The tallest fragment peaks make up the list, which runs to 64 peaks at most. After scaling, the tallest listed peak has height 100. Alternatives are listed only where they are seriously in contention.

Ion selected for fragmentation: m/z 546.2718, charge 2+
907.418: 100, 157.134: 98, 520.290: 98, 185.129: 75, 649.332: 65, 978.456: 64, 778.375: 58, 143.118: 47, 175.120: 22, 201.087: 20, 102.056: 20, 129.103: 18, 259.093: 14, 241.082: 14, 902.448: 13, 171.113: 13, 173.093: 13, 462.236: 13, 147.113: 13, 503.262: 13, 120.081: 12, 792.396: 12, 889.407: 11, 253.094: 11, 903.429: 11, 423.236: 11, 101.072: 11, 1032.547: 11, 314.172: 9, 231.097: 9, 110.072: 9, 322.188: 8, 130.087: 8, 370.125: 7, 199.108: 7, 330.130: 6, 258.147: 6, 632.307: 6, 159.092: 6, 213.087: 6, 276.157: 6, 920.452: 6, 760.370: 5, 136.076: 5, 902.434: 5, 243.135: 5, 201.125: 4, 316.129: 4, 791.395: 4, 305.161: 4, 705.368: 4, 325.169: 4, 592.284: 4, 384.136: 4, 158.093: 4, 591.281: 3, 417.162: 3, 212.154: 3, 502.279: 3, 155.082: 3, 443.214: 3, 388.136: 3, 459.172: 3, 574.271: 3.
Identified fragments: -
Proposed sequence: unidentified

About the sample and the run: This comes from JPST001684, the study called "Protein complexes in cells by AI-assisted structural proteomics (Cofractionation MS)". The sample was taken from Bacillus subtilis subsp. subtilis str. 168. Proteins were digested with trypsin. The mass spectrometer used for acquisition was Q Exactive.